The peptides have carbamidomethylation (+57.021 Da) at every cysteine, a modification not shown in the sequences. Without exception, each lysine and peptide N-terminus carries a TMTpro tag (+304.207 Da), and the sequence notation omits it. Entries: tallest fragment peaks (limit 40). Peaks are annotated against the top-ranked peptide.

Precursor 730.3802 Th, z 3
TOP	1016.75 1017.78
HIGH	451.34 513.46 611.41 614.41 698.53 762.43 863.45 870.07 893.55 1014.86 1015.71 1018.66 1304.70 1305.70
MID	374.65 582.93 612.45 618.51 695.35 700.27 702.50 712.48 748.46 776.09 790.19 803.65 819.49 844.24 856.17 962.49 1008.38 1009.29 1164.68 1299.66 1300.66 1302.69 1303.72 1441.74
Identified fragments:
| m/z | ion |
|---|---|
| 451.34 | y1 +K |
| 611.41 | y2 +C |
| 748.46 | y3 +H |
| 374.65 | y3²⁺ |
| 863.45 | y4 +D |
| 962.49 | y5 +V |
| 844.24 | y11²⁺ |
| 893.55 | y12²⁺ +V |
| 762.43 | b4 |
| 819.49 | b5 +G |
| 614.41 | b8²⁺ +MNY |
| 1441.74 | b10 +VD |
| 790.19 | b11²⁺ +H |
| 870.07 | b12²⁺ +C |
| 712.48 | b10-H2O²⁺ |
| 612.45 | y2 M+1 |
Sequences that fit: {"VVCVGMNYVDHCK": 0.99}
PTMs: only the fixed ones
Molecular formula: C82[13C]14H155N21[15N]4O26S3
Precursor error: +4.5 ppm
Backbone bonds with an ion: 9 of 12
Measured neutral mass: 2188.119 Da
Stretches of unproven order: C3-V4, M6-Y8

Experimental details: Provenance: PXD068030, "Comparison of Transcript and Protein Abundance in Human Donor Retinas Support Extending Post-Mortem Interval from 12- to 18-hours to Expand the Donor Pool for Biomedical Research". Sample: Homo sapiens. Recorded for this sample: material: retina (macular punch inferior to fovea); mixed in multiplex: post-mortem interval 12 h and 18 h, 7 donors; fraction: high pH fraction 30% acetonitrile. Protease used: trypsin. Tandem mass spectra were obtained on Orbitrap Eclipse by means of CID fragmentation. Fragment m/z values are accurate only to about 0.5.